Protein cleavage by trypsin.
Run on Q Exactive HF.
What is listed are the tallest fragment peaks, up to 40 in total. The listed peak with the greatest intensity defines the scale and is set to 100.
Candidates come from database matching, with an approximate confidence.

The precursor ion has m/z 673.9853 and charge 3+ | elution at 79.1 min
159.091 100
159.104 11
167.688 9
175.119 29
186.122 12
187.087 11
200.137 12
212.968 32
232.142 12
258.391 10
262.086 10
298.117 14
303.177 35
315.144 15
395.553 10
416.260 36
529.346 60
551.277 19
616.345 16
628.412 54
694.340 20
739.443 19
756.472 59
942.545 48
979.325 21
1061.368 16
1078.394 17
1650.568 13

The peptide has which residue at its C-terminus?
Arginine, written R.

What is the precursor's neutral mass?
Taking the proton mass 1.00728 off the m/z and then multiplying by 3 gives 2018.934 Da.

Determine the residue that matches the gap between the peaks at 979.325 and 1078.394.
Measured gap 99.069 versus residue mass 99.068: a match to valine (V).

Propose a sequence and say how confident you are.
M[+15.9949]NSQEEDEVWQVIIGAR, secure

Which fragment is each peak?
175.119 → y1 +R
303.177 → y3 +GA
416.260 → y4 +I
529.346 → y5 +I
628.412 → y6 +V
756.472 → y7 +Q
942.545 → y8 +W
262.086 → b2 +M[+15.9949]N
979.325 → b8
1078.394 → b9 +V
739.443 → y7-NH3
1061.368 → b9-NH3
315.144 → int WQ
159.091 → Imm-W

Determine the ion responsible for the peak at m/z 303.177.
Ion: y3. m/z: 303.177. Corresponds to the last 3 residues (GAR), charge 1+.